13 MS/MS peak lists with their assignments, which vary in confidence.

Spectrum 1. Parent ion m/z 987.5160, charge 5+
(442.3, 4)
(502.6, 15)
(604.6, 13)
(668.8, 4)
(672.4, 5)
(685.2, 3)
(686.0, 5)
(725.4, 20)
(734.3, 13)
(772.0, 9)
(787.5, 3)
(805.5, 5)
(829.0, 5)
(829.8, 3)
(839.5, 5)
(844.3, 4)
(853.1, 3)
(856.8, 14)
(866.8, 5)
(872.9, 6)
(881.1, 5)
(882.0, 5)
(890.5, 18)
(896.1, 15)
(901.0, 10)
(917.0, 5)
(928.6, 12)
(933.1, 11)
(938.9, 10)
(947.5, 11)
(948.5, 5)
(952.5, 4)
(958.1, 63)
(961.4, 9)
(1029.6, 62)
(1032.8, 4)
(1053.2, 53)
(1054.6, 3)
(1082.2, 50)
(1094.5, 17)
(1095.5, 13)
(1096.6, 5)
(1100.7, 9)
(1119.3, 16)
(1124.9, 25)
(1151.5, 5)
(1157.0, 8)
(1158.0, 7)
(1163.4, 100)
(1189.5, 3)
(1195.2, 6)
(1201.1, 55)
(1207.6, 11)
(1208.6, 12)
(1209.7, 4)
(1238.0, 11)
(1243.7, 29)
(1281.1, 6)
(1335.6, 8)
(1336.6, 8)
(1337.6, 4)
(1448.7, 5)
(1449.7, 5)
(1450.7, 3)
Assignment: no peptide assigned
Measured neutral mass: 4932.544 Da

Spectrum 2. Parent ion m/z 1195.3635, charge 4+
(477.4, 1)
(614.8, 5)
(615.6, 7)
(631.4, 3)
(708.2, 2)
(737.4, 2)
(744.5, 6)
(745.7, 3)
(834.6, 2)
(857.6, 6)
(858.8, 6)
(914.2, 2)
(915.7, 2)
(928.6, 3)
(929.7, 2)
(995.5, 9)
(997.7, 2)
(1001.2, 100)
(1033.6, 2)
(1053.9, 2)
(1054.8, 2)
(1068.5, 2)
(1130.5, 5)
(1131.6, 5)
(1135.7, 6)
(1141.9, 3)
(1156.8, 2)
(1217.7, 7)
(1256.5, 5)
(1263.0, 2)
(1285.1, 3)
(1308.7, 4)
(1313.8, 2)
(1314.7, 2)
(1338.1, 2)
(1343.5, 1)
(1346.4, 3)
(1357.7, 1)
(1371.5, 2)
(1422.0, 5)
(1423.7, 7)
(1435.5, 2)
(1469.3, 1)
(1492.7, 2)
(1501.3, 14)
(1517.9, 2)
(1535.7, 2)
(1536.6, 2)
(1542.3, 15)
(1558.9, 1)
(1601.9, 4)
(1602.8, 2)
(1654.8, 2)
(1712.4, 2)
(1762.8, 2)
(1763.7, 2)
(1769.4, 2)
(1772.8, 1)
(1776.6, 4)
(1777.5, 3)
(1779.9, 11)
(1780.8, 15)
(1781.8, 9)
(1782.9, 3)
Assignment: (tmt)-SAENLIASDLNGYSDPYLK(tmt)YYINNEEDC(cam)AYK(tmt)TK(tmt), near certain
Share of listed intensity explained: 18%
Protein's organism: Saccharomyces cerevisiae
Measured neutral mass: 4777.425 Da
Annotation:
y9: 1601.9
y13²⁺: 1053.9
y15²⁺: 1313.8
b4: 631.4
b5: 744.5
b6: 857.6
b7: 928.6
b9: 1130.5
b15: 1779.9
b7 iso1: 929.7
y9 iso1: 1602.8
b15 iso1: 1780.8

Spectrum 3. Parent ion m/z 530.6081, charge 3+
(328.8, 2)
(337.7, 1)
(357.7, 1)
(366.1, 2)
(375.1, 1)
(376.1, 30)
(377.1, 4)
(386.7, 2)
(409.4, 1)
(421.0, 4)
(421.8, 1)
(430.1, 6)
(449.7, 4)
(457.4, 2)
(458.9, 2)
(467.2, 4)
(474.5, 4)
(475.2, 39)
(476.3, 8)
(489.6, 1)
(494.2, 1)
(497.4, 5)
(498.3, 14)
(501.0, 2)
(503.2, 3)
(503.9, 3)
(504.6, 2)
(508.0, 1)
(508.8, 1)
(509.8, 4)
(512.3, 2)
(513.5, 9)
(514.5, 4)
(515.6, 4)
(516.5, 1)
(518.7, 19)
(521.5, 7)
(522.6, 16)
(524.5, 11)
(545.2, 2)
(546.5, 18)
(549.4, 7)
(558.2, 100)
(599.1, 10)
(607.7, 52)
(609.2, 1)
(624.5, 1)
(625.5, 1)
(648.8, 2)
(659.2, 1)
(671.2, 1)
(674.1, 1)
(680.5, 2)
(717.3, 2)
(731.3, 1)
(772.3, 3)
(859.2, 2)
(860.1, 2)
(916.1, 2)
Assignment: (tmt)-M(ox)M(ox)M(ox)TSGQAVK(tmt), near certain
Share of listed intensity explained: 67%
Measured neutral mass: 1588.802 Da
Annotation:
y1: 376.1
y2: 475.2
y3: 546.5
b4: 772.3
b5: 859.2
b5²⁺: 430.1
b7²⁺: 522.6
b8²⁺: 558.2
b6-H2O²⁺: 449.7
b7-H2O²⁺: 513.5
b8-H2O²⁺: 549.4
b9²⁺ or y9²⁺: 607.7
y2 iso1: 476.3
b5 iso1: 860.1

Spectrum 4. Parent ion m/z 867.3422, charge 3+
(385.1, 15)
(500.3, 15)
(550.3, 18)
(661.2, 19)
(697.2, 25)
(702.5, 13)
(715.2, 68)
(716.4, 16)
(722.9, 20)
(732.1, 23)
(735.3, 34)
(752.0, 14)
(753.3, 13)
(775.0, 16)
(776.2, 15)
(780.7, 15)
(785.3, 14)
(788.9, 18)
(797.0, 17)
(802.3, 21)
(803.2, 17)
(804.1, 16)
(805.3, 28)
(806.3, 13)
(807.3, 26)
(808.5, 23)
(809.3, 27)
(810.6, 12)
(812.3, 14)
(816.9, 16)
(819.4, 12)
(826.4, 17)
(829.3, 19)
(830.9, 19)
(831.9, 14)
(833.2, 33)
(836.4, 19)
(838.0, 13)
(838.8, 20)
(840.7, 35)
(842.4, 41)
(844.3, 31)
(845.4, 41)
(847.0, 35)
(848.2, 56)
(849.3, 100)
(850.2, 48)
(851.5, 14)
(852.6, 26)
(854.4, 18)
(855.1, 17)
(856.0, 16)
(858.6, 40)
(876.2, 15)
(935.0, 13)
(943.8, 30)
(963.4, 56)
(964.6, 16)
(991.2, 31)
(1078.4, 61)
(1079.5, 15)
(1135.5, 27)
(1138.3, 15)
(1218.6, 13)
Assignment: no peptide assigned
Measured neutral mass: 2599.005 Da

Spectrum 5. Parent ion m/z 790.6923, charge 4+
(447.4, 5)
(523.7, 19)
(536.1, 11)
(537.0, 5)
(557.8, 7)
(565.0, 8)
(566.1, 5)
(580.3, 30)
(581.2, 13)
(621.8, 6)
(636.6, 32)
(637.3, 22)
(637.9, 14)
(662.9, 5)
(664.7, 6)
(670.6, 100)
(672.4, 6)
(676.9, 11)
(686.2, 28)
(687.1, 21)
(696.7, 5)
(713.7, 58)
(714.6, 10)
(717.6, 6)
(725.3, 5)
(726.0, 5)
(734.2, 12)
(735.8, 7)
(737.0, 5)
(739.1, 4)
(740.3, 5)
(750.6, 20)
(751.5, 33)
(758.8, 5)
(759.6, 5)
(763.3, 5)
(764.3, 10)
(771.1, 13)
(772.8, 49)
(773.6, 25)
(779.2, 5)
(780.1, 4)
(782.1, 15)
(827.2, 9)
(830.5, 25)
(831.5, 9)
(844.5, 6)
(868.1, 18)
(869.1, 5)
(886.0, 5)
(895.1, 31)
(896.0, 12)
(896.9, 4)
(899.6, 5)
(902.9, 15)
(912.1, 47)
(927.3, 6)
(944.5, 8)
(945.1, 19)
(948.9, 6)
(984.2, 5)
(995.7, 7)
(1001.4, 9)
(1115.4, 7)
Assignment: (tmt)-FC(cam)QEHDILVEAYSPLGPLQK(tmt)K(tmt), near certain
Share of listed intensity explained: 28%
Protein's organism: Saccharomyces cerevisiae
Measured neutral mass: 3158.740 Da
Annotation:
y9²⁺: 713.7
y11²⁺: 830.5
y12²⁺: 895.1
y14²⁺: 1001.4
y16²⁺: 1115.4
b6²⁺: 523.7
b7²⁺: 580.3
b8²⁺: 636.6
b9²⁺: 686.2
b12²⁺: 868.1

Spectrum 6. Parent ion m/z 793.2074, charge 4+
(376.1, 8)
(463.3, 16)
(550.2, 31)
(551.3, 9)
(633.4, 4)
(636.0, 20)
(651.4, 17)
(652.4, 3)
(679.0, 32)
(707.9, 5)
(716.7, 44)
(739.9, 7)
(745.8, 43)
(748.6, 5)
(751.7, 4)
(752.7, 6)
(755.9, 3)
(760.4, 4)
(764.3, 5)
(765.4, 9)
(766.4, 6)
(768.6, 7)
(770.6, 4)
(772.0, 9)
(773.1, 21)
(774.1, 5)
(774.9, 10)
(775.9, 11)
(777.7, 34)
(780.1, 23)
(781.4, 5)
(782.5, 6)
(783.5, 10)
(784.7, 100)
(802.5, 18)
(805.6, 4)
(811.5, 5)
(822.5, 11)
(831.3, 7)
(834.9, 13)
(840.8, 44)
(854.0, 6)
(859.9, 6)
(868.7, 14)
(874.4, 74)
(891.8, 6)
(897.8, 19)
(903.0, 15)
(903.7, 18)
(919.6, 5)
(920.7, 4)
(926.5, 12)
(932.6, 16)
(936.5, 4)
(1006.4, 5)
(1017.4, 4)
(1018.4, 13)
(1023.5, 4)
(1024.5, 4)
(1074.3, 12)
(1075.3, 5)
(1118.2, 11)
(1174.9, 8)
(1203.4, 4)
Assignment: (tmt)-K(tmt)VFK(tmt)PSQGM(ox)VVEISNGNTSSK(tmt), near certain
Share of listed intensity explained: 52%
Protein's organism: Saccharomyces cerevisiae
Measured neutral mass: 3168.800 Da
Annotation:
y1: 376.1
y2: 463.3
y3: 550.2
y4: 651.4
y5: 765.4
y6: 822.5
y7: 936.5
y8: 1023.5
y18³⁺: 780.1
b9²⁺: 854.0
b10²⁺: 903.7
b12³⁺: 679.0
b13²⁺: 1074.3
b13³⁺: 716.7
b14³⁺: 745.8
b15²⁺: 1174.9
b15³⁺: 783.5
b16²⁺: 1203.4
b16³⁺: 802.5
b17³⁺: 840.8
b18³⁺: 874.4
b20³⁺: 932.6
y7-NH3: 919.6
y3 iso1: 551.3
y4 iso1: 652.4

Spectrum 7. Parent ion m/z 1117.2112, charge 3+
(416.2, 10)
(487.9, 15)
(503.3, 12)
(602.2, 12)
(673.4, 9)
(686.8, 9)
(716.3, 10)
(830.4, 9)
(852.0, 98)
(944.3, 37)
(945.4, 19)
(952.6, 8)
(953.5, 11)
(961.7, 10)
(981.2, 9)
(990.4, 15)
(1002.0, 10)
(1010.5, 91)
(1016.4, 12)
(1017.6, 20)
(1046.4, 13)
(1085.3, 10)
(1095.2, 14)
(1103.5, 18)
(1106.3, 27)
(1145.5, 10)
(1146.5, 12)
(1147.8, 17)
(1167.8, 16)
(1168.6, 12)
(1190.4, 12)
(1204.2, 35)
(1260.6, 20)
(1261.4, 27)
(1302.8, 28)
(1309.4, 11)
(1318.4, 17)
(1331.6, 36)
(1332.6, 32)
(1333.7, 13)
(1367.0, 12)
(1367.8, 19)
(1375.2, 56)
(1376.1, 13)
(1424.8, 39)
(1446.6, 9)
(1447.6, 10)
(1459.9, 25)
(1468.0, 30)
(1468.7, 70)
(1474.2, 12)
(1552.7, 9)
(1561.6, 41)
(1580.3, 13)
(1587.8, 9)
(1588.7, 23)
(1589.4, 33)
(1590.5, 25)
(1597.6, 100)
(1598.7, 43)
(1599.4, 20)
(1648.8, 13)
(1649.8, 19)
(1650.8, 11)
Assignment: (tmt)-WSVNNGEENLFEVRDC(cam)GGLPVMLQSNR, near certain
Share of listed intensity explained: 31%
Protein's organism: Saccharomyces cerevisiae
Measured neutral mass: 3348.612 Da
Annotation:
y8: 944.3
y12: 1331.6
y13: 1446.6
y18²⁺: 1046.4
y19²⁺: 1103.5
y20²⁺: 1167.8
y22²⁺: 1260.6
y26²⁺: 1468.0
b1: 416.2
b2: 503.3
b3: 602.2
b4: 716.3
b5: 830.4
b7: 1016.4
b8: 1145.5
b12: 1648.8
b14²⁺: 952.6
b15²⁺: 1010.5
b26²⁺: 1588.7
y8 iso1: 945.4
y12 iso1: 1332.6
y13 iso1: 1447.6

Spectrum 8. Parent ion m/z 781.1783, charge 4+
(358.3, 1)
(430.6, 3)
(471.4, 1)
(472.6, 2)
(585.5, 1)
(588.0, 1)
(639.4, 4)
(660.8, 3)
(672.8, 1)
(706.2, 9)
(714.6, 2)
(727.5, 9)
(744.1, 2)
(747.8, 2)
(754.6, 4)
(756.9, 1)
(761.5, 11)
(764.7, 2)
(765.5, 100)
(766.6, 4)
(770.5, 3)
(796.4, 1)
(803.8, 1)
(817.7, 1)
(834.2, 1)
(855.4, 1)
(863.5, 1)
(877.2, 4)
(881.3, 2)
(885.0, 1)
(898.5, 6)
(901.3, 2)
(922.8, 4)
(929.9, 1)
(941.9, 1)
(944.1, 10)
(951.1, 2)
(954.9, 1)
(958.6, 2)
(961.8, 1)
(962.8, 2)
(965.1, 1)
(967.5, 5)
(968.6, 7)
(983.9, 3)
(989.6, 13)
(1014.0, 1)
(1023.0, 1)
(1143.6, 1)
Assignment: (tmt)-QINENDAEAM(ox)NK(tmt)IFK(tmt)IEGTPR, near certain
Share of listed intensity explained: 45%
Measured neutral mass: 3120.684 Da
Annotation:
y15³⁺: 727.5
y16³⁺: 765.5

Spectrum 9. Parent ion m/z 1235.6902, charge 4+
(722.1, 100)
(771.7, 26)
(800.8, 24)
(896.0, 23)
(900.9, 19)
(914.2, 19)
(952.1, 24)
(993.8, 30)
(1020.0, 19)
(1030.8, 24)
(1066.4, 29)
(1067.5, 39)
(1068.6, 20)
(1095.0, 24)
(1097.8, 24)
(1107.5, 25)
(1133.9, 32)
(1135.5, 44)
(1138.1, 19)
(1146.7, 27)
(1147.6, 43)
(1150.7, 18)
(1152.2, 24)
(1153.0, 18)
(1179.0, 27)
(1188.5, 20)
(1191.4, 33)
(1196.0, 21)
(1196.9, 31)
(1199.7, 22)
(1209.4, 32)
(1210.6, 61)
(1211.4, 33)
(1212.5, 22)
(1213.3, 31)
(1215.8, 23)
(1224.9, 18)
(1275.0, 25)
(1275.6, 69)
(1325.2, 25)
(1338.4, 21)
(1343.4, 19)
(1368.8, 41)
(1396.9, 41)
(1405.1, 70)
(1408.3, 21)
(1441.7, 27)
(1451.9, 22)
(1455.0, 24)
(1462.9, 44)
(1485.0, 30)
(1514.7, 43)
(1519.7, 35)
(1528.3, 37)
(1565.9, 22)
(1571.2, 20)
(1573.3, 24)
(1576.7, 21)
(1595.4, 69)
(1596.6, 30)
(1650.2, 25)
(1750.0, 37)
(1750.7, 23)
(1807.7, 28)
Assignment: no confident match
Measured neutral mass: 4938.732 Da

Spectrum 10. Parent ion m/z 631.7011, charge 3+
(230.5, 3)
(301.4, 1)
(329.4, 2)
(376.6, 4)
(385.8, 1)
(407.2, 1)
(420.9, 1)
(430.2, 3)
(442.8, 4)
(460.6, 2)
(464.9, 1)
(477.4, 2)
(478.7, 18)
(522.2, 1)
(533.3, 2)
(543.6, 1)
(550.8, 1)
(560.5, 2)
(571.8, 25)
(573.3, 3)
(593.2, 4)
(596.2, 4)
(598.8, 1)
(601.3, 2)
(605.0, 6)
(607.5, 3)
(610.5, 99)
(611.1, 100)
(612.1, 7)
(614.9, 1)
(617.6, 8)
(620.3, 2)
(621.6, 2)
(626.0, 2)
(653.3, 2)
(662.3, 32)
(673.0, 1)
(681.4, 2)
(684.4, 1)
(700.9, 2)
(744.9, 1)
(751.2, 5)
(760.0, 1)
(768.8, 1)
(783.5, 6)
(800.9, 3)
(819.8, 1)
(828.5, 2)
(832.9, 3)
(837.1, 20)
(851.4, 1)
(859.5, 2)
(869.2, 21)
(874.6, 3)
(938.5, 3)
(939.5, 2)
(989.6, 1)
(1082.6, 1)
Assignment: (tmt)-VLEIRDSGIGM(ox)TK(tmt), near certain
Share of listed intensity explained: 21%
Measured neutral mass: 1892.081 Da
Annotation:
y1: 376.6
y10²⁺: 662.3
b1: 329.4
b2: 442.8
b3: 571.8
b6²⁺: 478.7
y2-NH3: 460.6
y10-H2O²⁺: 653.3

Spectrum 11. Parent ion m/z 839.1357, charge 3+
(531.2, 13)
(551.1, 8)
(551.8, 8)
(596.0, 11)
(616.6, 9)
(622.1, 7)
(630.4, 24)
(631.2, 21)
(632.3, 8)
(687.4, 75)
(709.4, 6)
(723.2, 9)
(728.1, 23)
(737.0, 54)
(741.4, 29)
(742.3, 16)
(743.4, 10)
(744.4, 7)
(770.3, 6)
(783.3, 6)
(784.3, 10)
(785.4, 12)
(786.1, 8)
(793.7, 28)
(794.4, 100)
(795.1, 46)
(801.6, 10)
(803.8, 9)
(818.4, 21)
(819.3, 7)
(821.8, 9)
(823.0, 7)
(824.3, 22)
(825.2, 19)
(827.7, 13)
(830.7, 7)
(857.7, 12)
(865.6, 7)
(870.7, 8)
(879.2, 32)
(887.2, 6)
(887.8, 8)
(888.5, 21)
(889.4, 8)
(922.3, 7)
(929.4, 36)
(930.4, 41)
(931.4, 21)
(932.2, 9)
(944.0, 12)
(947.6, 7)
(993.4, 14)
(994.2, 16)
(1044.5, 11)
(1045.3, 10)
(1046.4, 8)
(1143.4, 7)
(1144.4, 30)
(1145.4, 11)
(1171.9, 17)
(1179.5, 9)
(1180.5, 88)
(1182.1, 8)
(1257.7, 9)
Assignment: (tmt)-GTNEIK(tmt)SALVDSTPLPVC(cam)R, near certain
Share of listed intensity explained: 33%
Protein's organism: Saccharomyces cerevisiae
Measured neutral mass: 2514.385 Da
Annotation:
y4: 531.2
y6: 741.4
y8: 929.4
y9: 1044.5
y10: 1143.4
b8²⁺: 630.4
b9²⁺: 687.4
b11²⁺: 794.4
b13²⁺: 888.5
b15²⁺: 993.4
b13-H2O²⁺: 879.2
y6 iso1: 742.3

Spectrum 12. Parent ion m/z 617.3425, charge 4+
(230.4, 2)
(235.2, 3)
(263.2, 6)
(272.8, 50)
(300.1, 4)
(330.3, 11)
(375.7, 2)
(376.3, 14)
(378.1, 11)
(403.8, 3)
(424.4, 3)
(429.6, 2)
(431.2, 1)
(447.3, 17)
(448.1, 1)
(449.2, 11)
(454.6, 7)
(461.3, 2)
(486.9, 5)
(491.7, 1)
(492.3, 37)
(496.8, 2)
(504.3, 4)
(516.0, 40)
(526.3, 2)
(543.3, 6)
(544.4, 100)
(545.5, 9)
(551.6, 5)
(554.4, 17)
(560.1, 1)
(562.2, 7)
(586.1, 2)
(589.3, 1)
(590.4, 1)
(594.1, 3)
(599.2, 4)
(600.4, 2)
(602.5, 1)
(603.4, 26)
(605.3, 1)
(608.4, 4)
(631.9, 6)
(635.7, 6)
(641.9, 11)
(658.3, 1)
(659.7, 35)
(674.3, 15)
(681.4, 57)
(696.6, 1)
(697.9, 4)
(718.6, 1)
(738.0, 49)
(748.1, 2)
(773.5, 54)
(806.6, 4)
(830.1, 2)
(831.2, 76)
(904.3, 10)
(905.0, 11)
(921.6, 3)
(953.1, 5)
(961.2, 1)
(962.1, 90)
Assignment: (tmt)-K(tmt)ATVDEC(cam)VLADFDPAK(tmt), near certain
Share of listed intensity explained: 65%
Protein's organism: Saccharomyces cerevisiae
Measured neutral mass: 2465.341 Da
Annotation:
y1: 376.3
y2: 447.3
y3: 544.4
y3²⁺: 272.8
y4: 659.7
y5: 806.6
y5²⁺: 403.8
y6: 921.6
y6²⁺: 461.3
y7²⁺: 496.8
b7²⁺: 631.9
b8²⁺: 681.4
b9²⁺: 738.0
b10²⁺: 773.5
b11²⁺: 831.2
b13²⁺: 962.1
y3 iso1: 545.5

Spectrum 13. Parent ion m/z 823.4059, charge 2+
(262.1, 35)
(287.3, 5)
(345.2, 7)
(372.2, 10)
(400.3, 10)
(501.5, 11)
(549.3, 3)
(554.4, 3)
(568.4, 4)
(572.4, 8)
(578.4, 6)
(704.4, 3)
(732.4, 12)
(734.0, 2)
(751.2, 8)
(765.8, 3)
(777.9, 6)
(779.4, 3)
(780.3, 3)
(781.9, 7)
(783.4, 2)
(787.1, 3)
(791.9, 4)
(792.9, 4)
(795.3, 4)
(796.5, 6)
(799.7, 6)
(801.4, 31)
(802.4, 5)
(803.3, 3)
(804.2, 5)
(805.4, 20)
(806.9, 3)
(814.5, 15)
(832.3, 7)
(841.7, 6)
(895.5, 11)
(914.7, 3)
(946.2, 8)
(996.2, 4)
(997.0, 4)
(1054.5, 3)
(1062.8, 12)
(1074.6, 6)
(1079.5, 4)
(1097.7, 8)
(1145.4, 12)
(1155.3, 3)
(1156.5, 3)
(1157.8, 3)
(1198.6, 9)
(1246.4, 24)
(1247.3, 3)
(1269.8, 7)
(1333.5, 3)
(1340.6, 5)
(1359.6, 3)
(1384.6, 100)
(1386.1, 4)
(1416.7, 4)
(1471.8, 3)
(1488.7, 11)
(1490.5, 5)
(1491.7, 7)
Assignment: (tmt)-GITAC(cam)YTTTADSR, near certain
Share of listed intensity explained: 56%
Measured neutral mass: 1644.797 Da
Annotation:
y2: 262.1
y5: 549.3
y7: 751.2
y9: 1074.6
y10: 1145.4
y11: 1246.4
y12: 1359.6
b1: 287.3
b2: 400.3
b3: 501.5
b4: 572.4
b5: 732.4
b6: 895.5
b8: 1097.7
b9: 1198.6
b11: 1384.6
b12: 1471.8
b4-H2O: 554.4
b8-H2O: 1079.5
a2: 372.2
a5: 704.4
precursor-H2O²⁺: 814.5
y11 iso1: 1247.3

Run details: This one is from Saccharomyces cerevisiae. Reduction (TCEP), alkylation (iodoacetamide), chloroform-methanol cleanup, trypsin digestion, Sep-Pak desalting, TMT 2-plex labelling, basic-pH C18 fractionation into super-fractions, nano-LC C18 on Orbitrap Fusion/Lumos with CID MS2 ion trap and SPS-HCD MS3 (multinotch). Fragments were measured at unit resolution, so match them within 0.5 m/z.